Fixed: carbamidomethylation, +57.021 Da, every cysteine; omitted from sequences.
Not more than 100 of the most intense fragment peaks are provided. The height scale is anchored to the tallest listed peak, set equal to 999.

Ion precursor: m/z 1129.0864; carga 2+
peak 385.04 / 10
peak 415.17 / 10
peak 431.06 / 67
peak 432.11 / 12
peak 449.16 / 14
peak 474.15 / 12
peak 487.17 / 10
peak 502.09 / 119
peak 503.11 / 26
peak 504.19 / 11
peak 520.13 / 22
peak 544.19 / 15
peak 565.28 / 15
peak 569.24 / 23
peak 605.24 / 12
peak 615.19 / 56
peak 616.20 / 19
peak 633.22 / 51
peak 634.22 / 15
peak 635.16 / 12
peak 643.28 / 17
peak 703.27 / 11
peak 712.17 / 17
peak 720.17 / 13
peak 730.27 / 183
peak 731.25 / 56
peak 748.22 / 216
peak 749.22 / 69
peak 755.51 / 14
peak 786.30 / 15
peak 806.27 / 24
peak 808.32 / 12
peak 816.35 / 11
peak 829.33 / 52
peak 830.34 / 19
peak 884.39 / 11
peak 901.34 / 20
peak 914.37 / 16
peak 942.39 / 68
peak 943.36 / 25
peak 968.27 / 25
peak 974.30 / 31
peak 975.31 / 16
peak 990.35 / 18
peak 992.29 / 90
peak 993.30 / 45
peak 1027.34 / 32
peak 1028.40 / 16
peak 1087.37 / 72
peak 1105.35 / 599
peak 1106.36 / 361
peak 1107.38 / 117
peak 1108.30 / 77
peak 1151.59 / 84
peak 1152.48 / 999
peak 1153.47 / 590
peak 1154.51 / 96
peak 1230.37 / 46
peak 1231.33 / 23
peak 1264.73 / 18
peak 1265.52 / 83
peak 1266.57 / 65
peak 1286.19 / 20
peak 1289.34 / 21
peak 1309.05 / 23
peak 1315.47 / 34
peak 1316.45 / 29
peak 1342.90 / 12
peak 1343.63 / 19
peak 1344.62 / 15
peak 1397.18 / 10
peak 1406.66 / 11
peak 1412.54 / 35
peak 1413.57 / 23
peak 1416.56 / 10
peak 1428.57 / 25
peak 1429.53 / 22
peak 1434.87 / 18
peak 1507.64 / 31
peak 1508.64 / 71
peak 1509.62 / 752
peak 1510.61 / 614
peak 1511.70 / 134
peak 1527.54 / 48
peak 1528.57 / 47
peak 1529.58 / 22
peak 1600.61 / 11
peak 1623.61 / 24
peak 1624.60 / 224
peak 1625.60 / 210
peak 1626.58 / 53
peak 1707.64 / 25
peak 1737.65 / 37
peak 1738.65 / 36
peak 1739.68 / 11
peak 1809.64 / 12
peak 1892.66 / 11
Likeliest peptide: EGFDALDPFIPILVSNYNPK(+8.01)
Chance of being right: 0.99
Error: +1.1 ppm
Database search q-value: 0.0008
Protein match: Small ribosomal subunit protein mS29 (DAP3, P51398)
Protein positions: 332-351
Order taken from the database: E1-A5, P11-I12, S15-K20
Assignments: 730.27: y6, 829.33: y7, 942.39: y8, 1152.48: y10, 1265.52: y11, 1412.54: y12, 1509.62: y13, 1624.60: y14, 1737.65: y15, 520.13: b5, 748.22: b7, 992.29: b9, 1105.35: b10, 1315.47: b12, 1428.57: b13, 1527.54: b14, 431.06: b4-H2O, 502.09: b5-H2O, 615.19: b6-H2O, 974.30: b9-H2O, 1087.37: b10-H2O, 432.11: b4-H2O isotope, 503.11: b5-H2O isotope, 616.20: b6-H2O isotope, 731.25: y6 isotope, 749.22: b7 isotope, 830.34: y7 isotope, 943.36: y8 isotope, 975.31: b9-H2O isotope, 993.30: b9 isotope, 1106.36: b10 isotope, 1153.47: y10 isotope, 1266.57: y11 isotope, 1316.45: b12 isotope, 1413.57: y12 isotope, 1429.53: b13 isotope, 1510.61: y13 isotope, 1528.57: b14 isotope, 1625.60: y14 isotope, 1738.65: y15 isotope

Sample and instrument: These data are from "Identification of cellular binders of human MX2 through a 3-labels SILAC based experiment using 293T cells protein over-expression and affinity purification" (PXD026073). This sample is of Homo sapiens origin. Sample details: strain: 293T; material: cell lysate; extract: streptavidin affinity purification. The digesting enzyme was trypsin. Data acquired on LTQ Orbitrap Velos. Fragment tolerance: 0.5 m/z.